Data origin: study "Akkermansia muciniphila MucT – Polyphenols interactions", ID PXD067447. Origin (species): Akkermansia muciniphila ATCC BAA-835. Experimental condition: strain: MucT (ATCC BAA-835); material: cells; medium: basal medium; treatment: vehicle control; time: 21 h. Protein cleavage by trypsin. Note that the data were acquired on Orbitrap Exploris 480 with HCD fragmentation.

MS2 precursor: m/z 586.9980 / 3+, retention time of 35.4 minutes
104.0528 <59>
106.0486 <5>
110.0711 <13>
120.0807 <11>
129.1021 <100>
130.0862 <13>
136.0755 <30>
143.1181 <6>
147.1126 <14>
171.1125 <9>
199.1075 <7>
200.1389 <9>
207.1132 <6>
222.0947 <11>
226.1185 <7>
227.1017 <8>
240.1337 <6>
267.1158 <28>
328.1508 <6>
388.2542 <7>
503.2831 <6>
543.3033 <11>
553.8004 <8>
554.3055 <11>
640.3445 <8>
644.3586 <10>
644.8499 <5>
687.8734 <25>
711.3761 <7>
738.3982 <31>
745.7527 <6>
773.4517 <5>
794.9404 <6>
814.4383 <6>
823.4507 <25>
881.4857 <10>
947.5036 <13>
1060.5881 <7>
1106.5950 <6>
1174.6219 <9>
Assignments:
mz,ion
773.4517,y6
947.5036,y7 +C[Propionamide]
1060.5881,y8 +L
1174.6219,y9 +N
644.3586,y10 2+ +L
687.8734,y11 2+ +S
738.3982,y12 2+ +T
794.9404,y13 2+ +L
823.4507,y14 2+ +G
171.1125,b2 +LG
814.4383,y14-H2O 2+
143.1181,a2
Call: LGLTSLNLC[Propionamide]DKLLER [very likely]
PTMs: propionamide on C9; Chemical formula: C76H135N21O24S; Precursor error: +0.7 ppm; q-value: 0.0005; Protein match: Aminotransferase (Amuc_1589, B2ULM2); Residues whose order the peaks leave open: D10-R15